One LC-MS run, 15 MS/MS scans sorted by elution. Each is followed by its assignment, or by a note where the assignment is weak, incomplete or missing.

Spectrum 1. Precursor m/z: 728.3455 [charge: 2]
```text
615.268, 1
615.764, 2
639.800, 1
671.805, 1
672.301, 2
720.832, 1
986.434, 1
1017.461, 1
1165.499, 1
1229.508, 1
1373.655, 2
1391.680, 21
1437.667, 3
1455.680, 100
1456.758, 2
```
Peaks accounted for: {"986.434": "y7", "1229.508": "y9", "615.268": "y9²⁺", "671.805": "y10²⁺", "1017.461": "b8", "1455.680": "p", "615.764": "y9²⁺ 13C"}
First choice: ILNEM(+15.99)RDQ(+0.98)YEK 0.85

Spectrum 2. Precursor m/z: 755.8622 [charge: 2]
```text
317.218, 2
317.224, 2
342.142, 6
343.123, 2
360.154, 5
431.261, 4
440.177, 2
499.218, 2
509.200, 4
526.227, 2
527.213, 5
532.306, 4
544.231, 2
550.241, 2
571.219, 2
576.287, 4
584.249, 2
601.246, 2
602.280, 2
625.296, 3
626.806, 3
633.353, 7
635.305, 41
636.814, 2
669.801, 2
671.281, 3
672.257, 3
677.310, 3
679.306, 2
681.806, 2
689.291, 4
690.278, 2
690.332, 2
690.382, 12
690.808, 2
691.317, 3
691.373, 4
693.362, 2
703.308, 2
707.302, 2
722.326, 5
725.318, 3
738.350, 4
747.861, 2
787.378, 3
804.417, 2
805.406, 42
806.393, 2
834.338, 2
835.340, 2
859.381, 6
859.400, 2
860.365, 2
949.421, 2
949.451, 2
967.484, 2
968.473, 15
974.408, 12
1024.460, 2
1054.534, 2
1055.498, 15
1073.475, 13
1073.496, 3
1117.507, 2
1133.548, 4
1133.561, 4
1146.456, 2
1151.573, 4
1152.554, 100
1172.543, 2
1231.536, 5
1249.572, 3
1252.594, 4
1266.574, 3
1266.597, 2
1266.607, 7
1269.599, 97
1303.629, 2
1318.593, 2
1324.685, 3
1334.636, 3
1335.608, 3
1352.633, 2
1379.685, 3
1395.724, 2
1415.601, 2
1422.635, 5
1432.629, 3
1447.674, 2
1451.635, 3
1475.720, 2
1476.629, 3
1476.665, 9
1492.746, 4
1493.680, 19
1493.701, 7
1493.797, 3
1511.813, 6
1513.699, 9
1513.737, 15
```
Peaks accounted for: {"317.218": "y3", "431.261": "y4", "532.306": "y5", "633.353": "y6", "690.382": "y7", "804.417": "y8", "967.484": "y9", "1054.534": "y10", "1151.573": "y11", "576.287": "y11²⁺", "1352.633": "y13", "360.154": "b4", "544.231": "b6", "707.302": "b7", "1133.561": "y11-H2O", "1334.636": "y13-H2O", "1335.608": "y13-NH3", "1422.635": "y14-NH3", "342.142": "b4-H2O", "343.123": "b4-NH3", "440.177": "b5-NH3", "526.227": "b6-H2O", "527.213": "b6-NH3", "689.291": "b7-H2O", "690.278": "b7-NH3", "860.365": "b9-H2O", "679.306": "a7"}
First choice: ASSNPSYNGTTNIGK 0.90

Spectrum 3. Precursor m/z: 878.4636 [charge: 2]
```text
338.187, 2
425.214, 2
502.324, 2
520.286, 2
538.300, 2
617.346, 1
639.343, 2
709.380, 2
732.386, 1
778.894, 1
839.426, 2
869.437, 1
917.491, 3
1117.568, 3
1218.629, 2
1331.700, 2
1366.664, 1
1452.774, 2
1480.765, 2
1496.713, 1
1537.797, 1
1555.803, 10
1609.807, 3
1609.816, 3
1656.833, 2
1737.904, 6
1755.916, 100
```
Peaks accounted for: {"502.324": "y4", "617.346": "y5", "732.386": "y6", "917.491": "y8", "1117.568": "y10", "1218.629": "y11", "1331.700": "y12", "1555.803": "y14", "1656.833": "y15", "338.187": "b3", "425.214": "b4", "538.300": "b5", "639.343": "b6", "839.426": "b8", "1480.765": "b14", "1609.807": "b15", "1537.797": "y14-H2O", "520.286": "b5-H2O", "1452.774": "a14", "1755.916": "p"}
First choice: VTHSLTAQ(+0.98)GKDDLIEK 0.98

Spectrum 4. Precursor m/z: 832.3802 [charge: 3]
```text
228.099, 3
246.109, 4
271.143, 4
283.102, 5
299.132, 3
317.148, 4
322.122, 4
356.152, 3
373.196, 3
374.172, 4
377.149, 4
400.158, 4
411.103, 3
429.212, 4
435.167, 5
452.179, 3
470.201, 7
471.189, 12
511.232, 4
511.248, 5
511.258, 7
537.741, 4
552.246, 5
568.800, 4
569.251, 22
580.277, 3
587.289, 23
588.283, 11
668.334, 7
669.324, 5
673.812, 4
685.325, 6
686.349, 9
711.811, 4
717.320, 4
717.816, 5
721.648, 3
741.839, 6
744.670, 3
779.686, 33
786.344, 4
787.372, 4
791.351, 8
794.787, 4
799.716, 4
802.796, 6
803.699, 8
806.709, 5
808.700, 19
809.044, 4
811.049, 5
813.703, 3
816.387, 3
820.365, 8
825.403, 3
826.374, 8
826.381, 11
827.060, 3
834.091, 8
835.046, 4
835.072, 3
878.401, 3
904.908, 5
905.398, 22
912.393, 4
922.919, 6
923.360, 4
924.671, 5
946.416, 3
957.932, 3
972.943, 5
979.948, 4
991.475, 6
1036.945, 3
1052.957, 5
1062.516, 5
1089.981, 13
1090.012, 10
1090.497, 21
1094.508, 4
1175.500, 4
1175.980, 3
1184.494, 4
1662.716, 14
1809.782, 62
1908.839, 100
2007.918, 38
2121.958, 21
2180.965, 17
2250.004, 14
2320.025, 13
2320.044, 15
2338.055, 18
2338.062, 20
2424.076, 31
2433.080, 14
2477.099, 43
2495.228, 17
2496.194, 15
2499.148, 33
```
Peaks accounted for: {"511.248": "y4", "673.812": "y12²⁺", "717.320": "y13²⁺", "1662.716": "y15", "1809.782": "y16", "905.398": "y16²⁺", "1908.839": "y17", "2007.918": "y18", "2121.958": "y19", "1089.981": "y20²⁺", "2250.004": "y21", "779.686": "y22³⁺", "2424.076": "y23", "808.700": "y23³⁺", "246.109": "b3", "317.148": "b4", "374.172": "b5", "587.289": "b7", "686.349": "b8", "791.351": "b15²⁺", "878.401": "b17²⁺", "685.325": "y13-CH4SO²⁺", "946.416": "y17-NH3²⁺", "1052.957": "y19-NH3²⁺", "2320.025": "y22-NH3", "228.099": "b3-H2O", "299.132": "b4-H2O", "356.152": "b5-H2O", "470.201": "b6-H2O", "471.189": "b6-NH3", "668.334": "b8-H2O", "669.324": "b8-NH3", "816.387": "b9-NH3", "717.816": "b14-H2O²⁺", "811.049": "p-CH4SO³⁺", "826.374": "p-H2O³⁺", "271.143": "internal GNV", "377.149": "internal FN(+0.98)N"}
First choice: ASSAGNVVFN(+0.98)NSM(+15.99)RESSTGASYNK 0.55 / ASSAGNVVFNN(+0.98)SM(+15.99)RESSTGASYNK 0.40
The peaks do not settle the modification site.

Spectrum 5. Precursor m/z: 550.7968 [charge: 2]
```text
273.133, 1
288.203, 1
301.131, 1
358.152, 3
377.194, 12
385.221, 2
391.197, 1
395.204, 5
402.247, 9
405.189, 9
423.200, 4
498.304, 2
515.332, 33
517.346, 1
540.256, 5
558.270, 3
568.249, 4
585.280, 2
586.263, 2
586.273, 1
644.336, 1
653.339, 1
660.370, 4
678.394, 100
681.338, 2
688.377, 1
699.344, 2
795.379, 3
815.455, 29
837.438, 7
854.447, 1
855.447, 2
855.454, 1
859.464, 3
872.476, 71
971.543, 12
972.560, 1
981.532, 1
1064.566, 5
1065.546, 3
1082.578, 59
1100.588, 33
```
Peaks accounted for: {"288.203": "y2", "402.247": "y3", "515.332": "y4", "678.394": "y5", "815.455": "y6", "872.476": "y7", "971.543": "y8", "423.200": "b4", "586.263": "b5", "699.344": "b6", "385.221": "y3-NH3", "498.304": "y4-NH3", "855.447": "y7-NH3", "405.189": "b4-H2O", "568.249": "b5-H2O", "681.338": "b6-H2O", "795.379": "b7-H2O", "395.204": "a4", "558.270": "a5", "1100.588": "p", "273.133": "internal HY-CO", "301.131": "internal HY", "358.152": "internal GHY", "391.197": "internal YLN"}
First choice: EVGHYLNLR 0.99

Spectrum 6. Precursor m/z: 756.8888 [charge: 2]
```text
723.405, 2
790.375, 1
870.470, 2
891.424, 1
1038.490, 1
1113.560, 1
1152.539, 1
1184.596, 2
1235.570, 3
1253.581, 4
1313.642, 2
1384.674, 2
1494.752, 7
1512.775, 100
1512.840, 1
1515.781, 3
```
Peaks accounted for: {"723.405": "y6", "870.470": "y7", "1113.560": "y9", "1184.596": "y10", "1313.642": "y11", "1384.674": "y12", "790.375": "b7", "891.424": "b8", "1038.490": "b9", "1152.539": "b10", "1253.581": "b11", "1235.570": "b11-H2O", "1512.775": "p"}
First choice: KAEAENFTFNTIK 0.99

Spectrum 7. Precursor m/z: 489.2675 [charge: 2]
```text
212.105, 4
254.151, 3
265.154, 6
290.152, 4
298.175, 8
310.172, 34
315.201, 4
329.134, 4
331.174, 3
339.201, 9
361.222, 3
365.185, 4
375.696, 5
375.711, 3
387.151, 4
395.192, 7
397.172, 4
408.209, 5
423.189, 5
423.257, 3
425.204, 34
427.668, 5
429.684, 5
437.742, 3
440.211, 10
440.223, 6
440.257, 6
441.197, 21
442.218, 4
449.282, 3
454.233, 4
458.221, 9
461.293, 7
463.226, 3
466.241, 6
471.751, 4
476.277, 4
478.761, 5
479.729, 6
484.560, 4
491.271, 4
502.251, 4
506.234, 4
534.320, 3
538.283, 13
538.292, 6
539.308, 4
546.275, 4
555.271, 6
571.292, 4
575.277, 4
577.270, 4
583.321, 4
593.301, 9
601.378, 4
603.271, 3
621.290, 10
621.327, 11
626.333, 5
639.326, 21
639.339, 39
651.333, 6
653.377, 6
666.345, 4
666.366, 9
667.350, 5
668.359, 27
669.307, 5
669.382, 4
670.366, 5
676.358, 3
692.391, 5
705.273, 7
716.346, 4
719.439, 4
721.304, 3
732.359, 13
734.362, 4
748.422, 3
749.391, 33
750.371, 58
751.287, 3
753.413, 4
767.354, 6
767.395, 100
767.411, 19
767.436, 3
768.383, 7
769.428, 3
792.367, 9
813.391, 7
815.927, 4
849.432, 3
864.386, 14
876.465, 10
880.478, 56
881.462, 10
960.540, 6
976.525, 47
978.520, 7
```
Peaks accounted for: {"310.172": "y2", "425.204": "y3", "538.283": "y4", "639.339": "y5", "767.395": "y6", "880.478": "y7", "339.201": "b3", "440.257": "b4", "668.359": "b6", "621.327": "y5-H2O", "749.391": "y6-H2O", "750.371": "y6-NH3", "651.333": "b6-NH3"}
First choice: PIQTIDYK 0.50 / PLQTIDYK 0.50
Leucine and isoleucine cannot be told apart here.

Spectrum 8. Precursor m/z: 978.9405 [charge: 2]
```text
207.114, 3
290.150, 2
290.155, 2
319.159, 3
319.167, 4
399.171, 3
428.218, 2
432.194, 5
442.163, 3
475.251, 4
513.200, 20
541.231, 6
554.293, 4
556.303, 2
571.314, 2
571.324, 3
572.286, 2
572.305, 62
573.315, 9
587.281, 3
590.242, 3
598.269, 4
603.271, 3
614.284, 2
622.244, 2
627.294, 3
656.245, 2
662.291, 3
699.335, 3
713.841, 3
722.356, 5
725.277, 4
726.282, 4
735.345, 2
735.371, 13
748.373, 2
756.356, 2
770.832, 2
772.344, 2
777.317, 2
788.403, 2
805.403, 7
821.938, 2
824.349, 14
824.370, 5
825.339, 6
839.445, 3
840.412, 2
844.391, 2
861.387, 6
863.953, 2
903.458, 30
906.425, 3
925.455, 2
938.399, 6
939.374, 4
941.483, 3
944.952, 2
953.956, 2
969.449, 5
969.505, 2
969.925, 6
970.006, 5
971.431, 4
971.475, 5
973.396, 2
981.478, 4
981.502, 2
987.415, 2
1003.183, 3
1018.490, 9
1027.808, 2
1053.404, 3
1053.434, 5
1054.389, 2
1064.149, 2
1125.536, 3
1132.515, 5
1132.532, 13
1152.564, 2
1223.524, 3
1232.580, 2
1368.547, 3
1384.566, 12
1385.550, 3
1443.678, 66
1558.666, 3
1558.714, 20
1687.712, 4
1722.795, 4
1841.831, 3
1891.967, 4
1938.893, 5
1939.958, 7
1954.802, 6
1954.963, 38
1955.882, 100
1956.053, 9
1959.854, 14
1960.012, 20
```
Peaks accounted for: {"319.159": "y3", "475.251": "y5", "572.305": "y6", "735.371": "y7", "903.458": "y9", "1018.490": "y10", "1132.532": "y11", "1443.678": "y14", "1558.714": "y15", "861.387": "y16²⁺", "513.200": "b4", "725.277": "b6", "824.349": "b7", "938.399": "b8", "1053.404": "b9", "1384.566": "b12", "713.841": "y14-NH3²⁺", "207.114": "a2", "969.449": "p-H2O²⁺", "969.925": "p-NH3²⁺", "1955.882": "p", "442.163": "internal YYD", "726.282": "b6 13C"}
First choice: AYYDPDVNDPAYPGVN(+0.98)GK as its M+1 isotope 0.90

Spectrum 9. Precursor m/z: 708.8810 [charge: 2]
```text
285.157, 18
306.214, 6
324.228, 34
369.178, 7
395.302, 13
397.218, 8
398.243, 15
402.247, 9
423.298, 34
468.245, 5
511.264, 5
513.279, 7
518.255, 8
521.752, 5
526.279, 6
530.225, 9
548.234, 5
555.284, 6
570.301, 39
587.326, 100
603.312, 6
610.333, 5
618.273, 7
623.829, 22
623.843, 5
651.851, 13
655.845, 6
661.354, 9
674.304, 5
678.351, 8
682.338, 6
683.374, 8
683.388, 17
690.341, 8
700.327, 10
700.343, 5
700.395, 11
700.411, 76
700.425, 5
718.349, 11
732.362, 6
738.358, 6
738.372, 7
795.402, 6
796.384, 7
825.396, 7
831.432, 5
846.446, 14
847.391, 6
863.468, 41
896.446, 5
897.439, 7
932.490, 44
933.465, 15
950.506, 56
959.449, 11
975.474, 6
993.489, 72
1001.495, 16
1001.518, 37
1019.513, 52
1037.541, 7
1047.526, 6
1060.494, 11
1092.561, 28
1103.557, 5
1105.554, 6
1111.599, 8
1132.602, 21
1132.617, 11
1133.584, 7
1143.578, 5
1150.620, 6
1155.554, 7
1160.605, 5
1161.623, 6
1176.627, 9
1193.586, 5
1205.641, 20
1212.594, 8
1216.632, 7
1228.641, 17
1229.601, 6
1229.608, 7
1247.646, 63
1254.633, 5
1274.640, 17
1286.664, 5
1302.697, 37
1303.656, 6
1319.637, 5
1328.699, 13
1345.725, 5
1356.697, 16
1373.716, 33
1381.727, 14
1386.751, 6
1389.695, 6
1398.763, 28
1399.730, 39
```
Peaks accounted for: {"402.247": "y3", "587.326": "y5", "700.411": "y6", "863.468": "y7", "950.506": "y8", "1132.617": "y10", "623.829": "y11²⁺", "1345.725": "y12", "285.157": "b3", "398.243": "b4", "513.279": "y4-NH3", "570.301": "y5-NH3", "683.388": "y6-NH3", "846.446": "y7-NH3", "932.490": "y8-H2O", "1001.518": "y9-H2O", "1228.641": "y11-H2O", "1328.699": "y12-NH3", "700.327": "b7-NH3"}
First choice: AVNLS(-18.01)SYIGQNIR 0.50 / AVNLSS(-18.01)YIGQNIR 0.40
The peaks do not settle the modification site.

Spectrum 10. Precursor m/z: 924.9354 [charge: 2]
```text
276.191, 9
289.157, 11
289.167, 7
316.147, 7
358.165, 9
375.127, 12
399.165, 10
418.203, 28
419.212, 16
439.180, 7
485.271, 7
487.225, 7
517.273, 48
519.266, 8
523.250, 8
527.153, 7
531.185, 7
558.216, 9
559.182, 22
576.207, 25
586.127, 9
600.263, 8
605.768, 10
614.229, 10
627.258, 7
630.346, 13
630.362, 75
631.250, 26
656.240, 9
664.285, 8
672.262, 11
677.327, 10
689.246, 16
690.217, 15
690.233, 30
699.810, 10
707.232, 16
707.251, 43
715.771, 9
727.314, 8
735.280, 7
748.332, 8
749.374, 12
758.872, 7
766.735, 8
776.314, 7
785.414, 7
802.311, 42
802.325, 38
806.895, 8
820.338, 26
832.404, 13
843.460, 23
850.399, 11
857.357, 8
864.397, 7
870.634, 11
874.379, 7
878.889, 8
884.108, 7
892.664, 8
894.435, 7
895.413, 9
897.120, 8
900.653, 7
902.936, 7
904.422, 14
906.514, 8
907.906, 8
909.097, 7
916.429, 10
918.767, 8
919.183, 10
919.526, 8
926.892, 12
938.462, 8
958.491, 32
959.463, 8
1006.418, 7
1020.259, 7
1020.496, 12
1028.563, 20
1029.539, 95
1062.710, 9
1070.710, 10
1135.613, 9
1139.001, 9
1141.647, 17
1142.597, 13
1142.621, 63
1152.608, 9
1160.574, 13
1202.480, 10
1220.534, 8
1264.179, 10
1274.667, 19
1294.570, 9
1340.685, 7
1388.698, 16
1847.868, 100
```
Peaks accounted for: {"289.157": "y2", "418.203": "y3", "517.273": "y4", "630.362": "y5", "843.460": "y7", "958.491": "y8", "1029.539": "y9", "1142.621": "y10", "576.207": "b5", "707.251": "b6", "820.338": "b7", "749.374": "y13-H2O²⁺", "559.182": "b5-NH3", "689.246": "b6-H2O", "690.217": "b6-NH3", "802.325": "b7-H2O", "1202.480": "b11-NH3", "916.429": "p-NH3²⁺"}
First choice: SDMQNMIAN(+0.98)NVIVENR 0.98

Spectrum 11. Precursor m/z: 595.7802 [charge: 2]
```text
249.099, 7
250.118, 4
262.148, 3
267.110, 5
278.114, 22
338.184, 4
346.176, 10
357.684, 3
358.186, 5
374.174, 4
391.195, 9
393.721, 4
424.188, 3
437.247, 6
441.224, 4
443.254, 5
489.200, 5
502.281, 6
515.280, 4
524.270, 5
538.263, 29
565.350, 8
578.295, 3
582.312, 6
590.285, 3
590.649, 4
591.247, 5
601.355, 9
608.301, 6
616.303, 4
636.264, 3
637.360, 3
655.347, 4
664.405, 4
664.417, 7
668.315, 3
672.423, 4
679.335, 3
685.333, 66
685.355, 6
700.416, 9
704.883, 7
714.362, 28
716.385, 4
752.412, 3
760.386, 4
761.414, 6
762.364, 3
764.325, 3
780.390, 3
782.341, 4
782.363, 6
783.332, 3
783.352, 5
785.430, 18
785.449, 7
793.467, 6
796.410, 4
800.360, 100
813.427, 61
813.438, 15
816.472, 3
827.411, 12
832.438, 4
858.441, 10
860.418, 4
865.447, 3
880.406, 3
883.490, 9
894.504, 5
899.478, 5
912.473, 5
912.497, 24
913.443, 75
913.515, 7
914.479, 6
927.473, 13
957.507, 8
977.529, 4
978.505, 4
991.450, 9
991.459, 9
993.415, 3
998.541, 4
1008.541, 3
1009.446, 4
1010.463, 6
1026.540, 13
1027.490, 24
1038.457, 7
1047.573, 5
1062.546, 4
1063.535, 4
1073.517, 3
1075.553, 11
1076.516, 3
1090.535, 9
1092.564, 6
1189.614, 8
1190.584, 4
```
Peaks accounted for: {"262.148": "y2", "538.263": "y4", "685.333": "y5", "913.443": "y7", "1027.490": "y8", "278.114": "b2", "391.195": "b3", "800.360": "b6", "668.315": "y5-NH3", "1010.463": "y8-NH3", "374.174": "b3-NH3", "489.200": "b4-NH3", "636.264": "b5-NH3", "782.341": "b6-H2O", "783.332": "b6-NH3", "250.118": "a2", "424.188": "internal FFE"}
First choice: YNIN(+0.98)FFESR 0.99

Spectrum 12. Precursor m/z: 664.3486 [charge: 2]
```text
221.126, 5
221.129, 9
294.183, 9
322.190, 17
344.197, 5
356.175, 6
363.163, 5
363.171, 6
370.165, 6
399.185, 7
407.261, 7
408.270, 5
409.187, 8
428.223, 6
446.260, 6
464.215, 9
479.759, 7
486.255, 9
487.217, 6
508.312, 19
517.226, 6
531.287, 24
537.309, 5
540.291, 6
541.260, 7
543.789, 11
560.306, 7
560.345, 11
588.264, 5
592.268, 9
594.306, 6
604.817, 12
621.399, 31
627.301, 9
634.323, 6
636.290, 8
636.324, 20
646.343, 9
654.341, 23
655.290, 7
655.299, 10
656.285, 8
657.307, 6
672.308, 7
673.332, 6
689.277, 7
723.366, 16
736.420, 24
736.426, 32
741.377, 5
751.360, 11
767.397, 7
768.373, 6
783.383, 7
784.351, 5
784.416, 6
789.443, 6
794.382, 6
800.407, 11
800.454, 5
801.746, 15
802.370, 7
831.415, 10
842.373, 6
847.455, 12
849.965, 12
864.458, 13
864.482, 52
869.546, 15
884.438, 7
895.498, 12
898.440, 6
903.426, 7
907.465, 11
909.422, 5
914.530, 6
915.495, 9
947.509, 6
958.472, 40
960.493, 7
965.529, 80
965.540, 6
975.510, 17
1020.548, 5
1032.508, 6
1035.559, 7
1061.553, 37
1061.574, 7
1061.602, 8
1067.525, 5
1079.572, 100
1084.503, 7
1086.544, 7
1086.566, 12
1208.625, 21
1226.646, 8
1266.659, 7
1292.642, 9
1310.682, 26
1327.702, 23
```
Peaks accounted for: {"294.183": "y2", "407.261": "y3", "508.312": "y4", "621.399": "y5", "736.426": "y6", "864.482": "y7", "965.529": "y8", "1079.572": "y9", "540.291": "y9²⁺", "1226.646": "y10", "363.163": "b3", "464.215": "b4", "592.268": "b5", "847.455": "y7-NH3", "947.509": "y8-H2O", "1061.553": "y9-H2O", "531.287": "y9-H2O²⁺", "1208.625": "y10-H2O", "604.817": "y10-H2O²⁺", "689.277": "b6-H2O", "802.370": "b7-H2O", "903.426": "b8-H2O", "221.129": "a2"}
First choice: TFNTQDLTLFK 0.99

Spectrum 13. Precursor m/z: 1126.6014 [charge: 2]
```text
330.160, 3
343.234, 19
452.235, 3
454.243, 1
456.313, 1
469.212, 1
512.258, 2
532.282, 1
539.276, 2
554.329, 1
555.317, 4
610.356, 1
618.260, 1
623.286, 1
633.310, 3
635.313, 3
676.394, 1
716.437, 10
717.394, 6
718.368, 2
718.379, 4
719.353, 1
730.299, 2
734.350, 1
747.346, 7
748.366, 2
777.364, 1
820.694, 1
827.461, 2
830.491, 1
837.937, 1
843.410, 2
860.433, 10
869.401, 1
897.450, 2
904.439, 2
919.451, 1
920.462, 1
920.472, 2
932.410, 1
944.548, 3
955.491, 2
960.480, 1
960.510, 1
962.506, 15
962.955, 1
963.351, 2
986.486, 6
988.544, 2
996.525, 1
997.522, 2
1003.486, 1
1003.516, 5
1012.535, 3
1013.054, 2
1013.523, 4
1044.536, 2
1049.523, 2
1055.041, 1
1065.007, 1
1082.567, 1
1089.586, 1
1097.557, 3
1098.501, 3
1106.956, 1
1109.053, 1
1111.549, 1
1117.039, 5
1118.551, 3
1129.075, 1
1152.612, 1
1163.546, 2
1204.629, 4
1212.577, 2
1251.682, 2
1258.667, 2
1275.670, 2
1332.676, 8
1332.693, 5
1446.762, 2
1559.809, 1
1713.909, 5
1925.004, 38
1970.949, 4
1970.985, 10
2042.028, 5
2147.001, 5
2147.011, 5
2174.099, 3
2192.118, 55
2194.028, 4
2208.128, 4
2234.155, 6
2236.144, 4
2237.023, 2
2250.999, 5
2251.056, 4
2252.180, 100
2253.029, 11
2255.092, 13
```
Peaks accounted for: -
First choice: no reliable match

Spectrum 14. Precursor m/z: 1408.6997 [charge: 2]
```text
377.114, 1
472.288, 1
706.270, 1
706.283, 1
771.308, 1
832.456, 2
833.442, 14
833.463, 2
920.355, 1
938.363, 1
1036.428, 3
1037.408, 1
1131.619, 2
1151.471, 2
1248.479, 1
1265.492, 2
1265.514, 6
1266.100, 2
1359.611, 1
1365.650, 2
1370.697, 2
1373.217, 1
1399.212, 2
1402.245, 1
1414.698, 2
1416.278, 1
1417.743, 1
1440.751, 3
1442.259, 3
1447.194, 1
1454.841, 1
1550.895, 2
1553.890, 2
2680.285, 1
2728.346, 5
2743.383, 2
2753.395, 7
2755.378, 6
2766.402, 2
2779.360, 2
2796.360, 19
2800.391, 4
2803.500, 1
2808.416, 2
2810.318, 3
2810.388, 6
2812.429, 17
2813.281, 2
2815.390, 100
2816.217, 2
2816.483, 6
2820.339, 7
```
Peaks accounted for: {"833.442": "y7", "1131.619": "y10", "1454.841": "y13", "833.463": "y15²⁺", "377.114": "b3", "706.270": "b6", "938.363": "b8", "1151.471": "b10", "1265.514": "b11", "920.355": "b8-H2O", "1248.479": "b11-NH3"}
First choice: TC(+57.02)DVETTMVNNPPLINALPTYN(+0.98)IPK 0.55 / TC(+57.02)DVETTMVNNPPLIN(+0.98)ALPTYNIPK 0.05
The peaks do not settle the modification site.

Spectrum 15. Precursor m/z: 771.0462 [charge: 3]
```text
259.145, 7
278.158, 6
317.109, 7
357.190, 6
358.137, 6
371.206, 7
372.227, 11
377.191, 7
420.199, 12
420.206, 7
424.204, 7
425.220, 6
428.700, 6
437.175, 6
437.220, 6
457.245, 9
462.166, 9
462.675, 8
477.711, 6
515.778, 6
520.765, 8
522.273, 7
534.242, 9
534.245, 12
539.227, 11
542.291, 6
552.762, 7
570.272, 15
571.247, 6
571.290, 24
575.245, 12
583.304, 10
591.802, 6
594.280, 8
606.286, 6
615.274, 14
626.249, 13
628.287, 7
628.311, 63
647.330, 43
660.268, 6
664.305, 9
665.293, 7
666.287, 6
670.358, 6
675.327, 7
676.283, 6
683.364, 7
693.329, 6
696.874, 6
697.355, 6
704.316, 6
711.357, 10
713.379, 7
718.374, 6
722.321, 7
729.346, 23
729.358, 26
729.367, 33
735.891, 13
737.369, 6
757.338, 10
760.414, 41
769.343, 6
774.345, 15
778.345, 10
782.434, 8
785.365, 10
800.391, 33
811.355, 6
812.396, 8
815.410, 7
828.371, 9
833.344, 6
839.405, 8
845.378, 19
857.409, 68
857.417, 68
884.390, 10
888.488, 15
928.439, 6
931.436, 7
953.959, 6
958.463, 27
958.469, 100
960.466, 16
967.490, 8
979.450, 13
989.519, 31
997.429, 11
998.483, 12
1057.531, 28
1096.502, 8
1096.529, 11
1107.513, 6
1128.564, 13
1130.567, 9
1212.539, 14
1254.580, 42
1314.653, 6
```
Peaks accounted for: {"457.245": "y3", "571.290": "y5", "628.311": "y6", "729.358": "y7", "800.391": "y8", "857.417": "y9", "958.463": "y10", "1057.531": "y11", "1128.564": "y12", "1314.653": "y13", "815.410": "y16²⁺", "953.959": "y18²⁺", "884.390": "b8", "1254.580": "b11", "711.357": "y7-H2O", "839.405": "y9-H2O", "420.206": "y9-H2O²⁺", "520.765": "y11-NH3²⁺", "664.305": "b6-H2O", "665.293": "b6-NH3", "979.450": "b9-H2O", "317.109": "internal NN(+0.98)S", "357.190": "internal WAV", "371.206": "internal LWA"}
First choice: GSIFYNN(+0.98)SLWAVTGATGGGYFK 0.60 / GSIFYN(+0.98)NSLWAVTGATGGGYFK 0.35
The peaks do not settle the modification site.

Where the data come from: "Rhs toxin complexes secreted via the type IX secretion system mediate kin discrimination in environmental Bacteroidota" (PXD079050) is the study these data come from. The sample originates from Chryseobacterium nematophagum. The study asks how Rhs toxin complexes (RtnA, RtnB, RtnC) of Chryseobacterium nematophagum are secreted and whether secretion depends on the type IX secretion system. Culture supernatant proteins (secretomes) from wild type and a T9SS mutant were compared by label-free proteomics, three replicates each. Recorded for this sample: material: culture supernatant (secreted proteins); genotype: wild type; time: overnight culture; extract: TCA precipitation. Cleavage enzyme: trypsin. The data come from timsTOF HT.